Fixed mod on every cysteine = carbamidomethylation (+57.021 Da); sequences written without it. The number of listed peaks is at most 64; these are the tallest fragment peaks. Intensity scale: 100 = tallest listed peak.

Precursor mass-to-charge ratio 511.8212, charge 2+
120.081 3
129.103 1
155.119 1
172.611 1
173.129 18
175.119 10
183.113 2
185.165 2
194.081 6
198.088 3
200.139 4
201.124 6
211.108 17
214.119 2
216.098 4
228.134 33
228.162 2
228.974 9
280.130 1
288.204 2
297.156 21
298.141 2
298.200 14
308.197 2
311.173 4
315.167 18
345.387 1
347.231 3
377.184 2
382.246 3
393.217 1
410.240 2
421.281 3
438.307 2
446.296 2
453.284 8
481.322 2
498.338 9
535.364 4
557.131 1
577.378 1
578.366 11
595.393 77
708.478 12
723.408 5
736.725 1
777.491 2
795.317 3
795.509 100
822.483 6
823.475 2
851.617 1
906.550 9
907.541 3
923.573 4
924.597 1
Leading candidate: VQSLPPILR
Confidence in the match: 0.99
Alternatives: none
Modifications: none
Formula: C47H83N13O12
Calculated monoisotopic mass: 1021.6284 Da
Precursor mass error: -0.6 ppm
Share of listed intensity explained: 82%
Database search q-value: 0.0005
Observed mass: 1021.628 Da
Stretches of unproven order: P6-I7
Peaks accounted for:
- int. SL-CO, 173.129
- y1, 175.119
- int. SL-H2O, 183.113
- int. QS-H2O, 198.088
- a2, 200.139
- int. SL, 201.124
- b2-NH3, 211.108
- int. QS, 216.098
- b2, 228.134
- y2, 288.204
- b3-H2O, 297.156
- b3-NH3, 298.141
- y5^2, 298.200
- int. LPP, 308.197
- b3, 315.167
- b4-H2O, 410.240
- int. LPPI, 421.281
- y8-H2O^2, 453.284
- y4, 498.338
- y5-NH3, 578.366
- y5, 595.393
- y6, 708.478
- y7-H2O, 777.491
- y7, 795.509
- y8, 923.573

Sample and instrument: The sample: organism: Metallosphaera javensis; material: whole cells; treatment: none (host monoculture). The digestion used trypsin. Instrument used: Orbitrap Exploris 480. Fragmentation used: HCD.